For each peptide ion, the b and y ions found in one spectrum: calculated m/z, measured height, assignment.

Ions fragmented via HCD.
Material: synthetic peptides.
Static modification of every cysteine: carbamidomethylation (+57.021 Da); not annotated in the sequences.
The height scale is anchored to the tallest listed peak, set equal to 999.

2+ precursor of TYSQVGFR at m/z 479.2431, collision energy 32
175.119   85 y1
265.118   136 b2
322.187   22 y2
347.188   4 y6^2
352.150   14 b3
379.209   190 y3
428.719   4 y7^2
478.277   193 y4
480.209   4 b4
606.336   119 y5
693.368   999 y6
856.431   58 y7

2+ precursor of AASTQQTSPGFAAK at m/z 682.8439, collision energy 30
143.081   270 b2
147.113   194 y1
218.150   203 y2
230.114   414 b3
289.187   300 y3
331.161   83 b4
436.255   51 y4
459.220   176 b5
493.277   67 y5
517.767   103 y10^2
568.291   119 y11^2
587.278   108 b6
590.330   999 y6
611.807   79 y12^2
677.362   666 y7
688.326   40 b7
775.358   53 b8
778.409   984 y8
906.468   787 y9
1034.526   315 y10
1135.574   107 y11
1222.606   110 y12

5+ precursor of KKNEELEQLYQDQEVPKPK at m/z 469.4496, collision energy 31
129.102   244 b2^2
147.113   92 y1
235.160   27 y4^2
244.166   904 y2
257.197   12 b2
371.708   45 b6^2
372.261   50 y3
411.215   14 y10^3
413.245   53 y7^2
436.230   116 b7^2
469.313   999 y4
470.759   76 y8^2
500.259   347 b8^2
534.788   165 y9^2
556.801   117 b9^2
568.382   134 y5
616.320   77 y10^2
629.325   58 b5
638.333   33 b10^2
697.424   101 y6
702.362   13 b11^2
742.409   88 b6
825.483   70 y7
871.452   70 b7
940.510   90 y8
999.511   85 b8
1112.595   15 b9

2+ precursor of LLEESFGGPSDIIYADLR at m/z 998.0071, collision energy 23
175.119   600 y1
227.175   339 b2
288.203   429 y2
637.330   709 y5
776.383   512 b7
820.402   247 y15^2
833.404   579 b8
884.923   437 y16^2
1132.516   445 b11
1162.610   641 y10
1219.632   717 y11
1276.653   999 y12

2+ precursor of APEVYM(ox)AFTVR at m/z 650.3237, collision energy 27
169.097   198 b2
175.119   72 y1
274.187   36 y2
298.140   398 b3
370.692   9 y6^2
375.235   110 y3
397.208   206 b4
452.223   67 y7^2
501.758   18 y8^2
522.303   114 y4
560.271   51 b5
566.279   17 y9^2
593.341   191 y5
614.805   999 y10^2
707.307   44 b6
740.376   210 y6
778.344   22 b7
903.439   563 y7
925.412   16 b8
1002.508   270 y8
1026.460   6 b9
1125.529   4 b10
1131.550   227 y9
1228.603   16 y10